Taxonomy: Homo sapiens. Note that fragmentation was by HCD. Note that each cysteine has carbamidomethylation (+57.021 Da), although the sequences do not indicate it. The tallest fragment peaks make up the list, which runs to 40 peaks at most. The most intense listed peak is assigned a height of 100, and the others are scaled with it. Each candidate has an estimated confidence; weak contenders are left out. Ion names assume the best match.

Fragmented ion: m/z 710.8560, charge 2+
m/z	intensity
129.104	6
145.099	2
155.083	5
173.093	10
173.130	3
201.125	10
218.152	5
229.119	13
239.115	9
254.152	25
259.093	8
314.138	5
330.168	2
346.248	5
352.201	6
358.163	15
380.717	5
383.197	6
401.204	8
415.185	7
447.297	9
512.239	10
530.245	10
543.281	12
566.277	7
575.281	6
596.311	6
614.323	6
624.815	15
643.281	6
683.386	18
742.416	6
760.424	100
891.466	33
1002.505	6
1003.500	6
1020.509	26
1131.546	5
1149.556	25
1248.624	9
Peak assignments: 218.152 [y2] | 346.248 [y3] | 447.297 [y4] | 760.424 [y7] | 380.717 [y7++] | 891.466 [y8] | 1020.509 [y9] | 1149.556 [y10] | 575.281 [y10++] | 1248.624 [y11] | 624.815 [y11++] | 173.093 [b2] | 401.204 [b4] | 530.245 [b5] | 129.104 [y1-H2O] | 201.125 [y2-NH3] | 742.416 [y7-H2O] | 1002.505 [y9-H2O] | 1131.546 [y10-H2O] | 566.277 [y10-H2O++] | 155.083 [b2-H2O] | 254.152 [b3-H2O] | 383.197 [b4-H2O] | 512.239 [b5-H2O] | 643.281 [b6-H2O] | 145.099 [a2] | 229.119 [int(VE)] | 259.093 [int(EE)] | 314.138 [int(PSE)] | 330.168 [int(TVE)] | 358.163 [int(VEE)] | 415.185 [int(PSET)] | 543.281 [int(PSETK)] | 614.323 [int(PSETKA)] | 1003.500 [y9-H2O isotope]
Match: ATVEEMPSETKAK - almost certain, 99%
Modified residues: none; Theoretical neutral mass: 1419.6915 Da; Intensity explained: 91%; Bonds covered: 8 of 12; Species: Homo sapiens; Order not fixed by the main ion series: A1-T2, P7-E9, A12-K13